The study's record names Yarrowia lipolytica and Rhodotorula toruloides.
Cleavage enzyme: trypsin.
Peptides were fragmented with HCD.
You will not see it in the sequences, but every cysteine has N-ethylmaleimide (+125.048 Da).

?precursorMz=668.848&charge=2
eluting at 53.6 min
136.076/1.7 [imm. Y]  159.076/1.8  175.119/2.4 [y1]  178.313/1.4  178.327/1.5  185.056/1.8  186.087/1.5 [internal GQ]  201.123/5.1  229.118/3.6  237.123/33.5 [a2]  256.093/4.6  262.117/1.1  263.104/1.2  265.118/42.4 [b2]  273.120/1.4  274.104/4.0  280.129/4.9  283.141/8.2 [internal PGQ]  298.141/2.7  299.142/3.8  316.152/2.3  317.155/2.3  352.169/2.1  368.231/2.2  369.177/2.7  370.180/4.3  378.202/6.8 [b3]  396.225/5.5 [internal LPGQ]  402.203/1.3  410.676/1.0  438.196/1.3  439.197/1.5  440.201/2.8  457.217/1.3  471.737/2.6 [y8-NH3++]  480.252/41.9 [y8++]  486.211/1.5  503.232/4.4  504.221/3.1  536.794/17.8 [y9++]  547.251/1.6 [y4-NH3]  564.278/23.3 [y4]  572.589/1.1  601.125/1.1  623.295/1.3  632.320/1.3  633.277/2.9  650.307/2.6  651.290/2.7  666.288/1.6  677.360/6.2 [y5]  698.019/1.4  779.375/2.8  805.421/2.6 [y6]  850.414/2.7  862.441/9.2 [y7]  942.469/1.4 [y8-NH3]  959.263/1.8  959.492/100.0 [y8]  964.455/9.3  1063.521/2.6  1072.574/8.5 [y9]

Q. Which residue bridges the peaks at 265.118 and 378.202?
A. For a gap of 113.084, the match is leucine or isoleucine (L/I), with residue mass 113.084.

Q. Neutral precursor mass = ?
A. Applying (m/z − 1.00728) × 2 yields 1335.681 Da.

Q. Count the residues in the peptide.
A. Residues: 11.

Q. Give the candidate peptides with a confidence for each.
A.
#1 TYLPGQIPYER 99%

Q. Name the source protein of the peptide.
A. lipoyl(octanoyl) transferase (FGENESH: predicted gene_6.302, A0A0K3CCN3, Rhodotorula toruloides), residues 34 to 44; the same sequence is also encoded elsewhere (other genes: 1).

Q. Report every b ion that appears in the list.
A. b2 and b3.

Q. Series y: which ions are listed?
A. y1, y4, y5, y6, y7, y8 and y9.

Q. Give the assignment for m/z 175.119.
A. Peak at m/z 175.119, assigned y1: the last residue (R), charge 1+.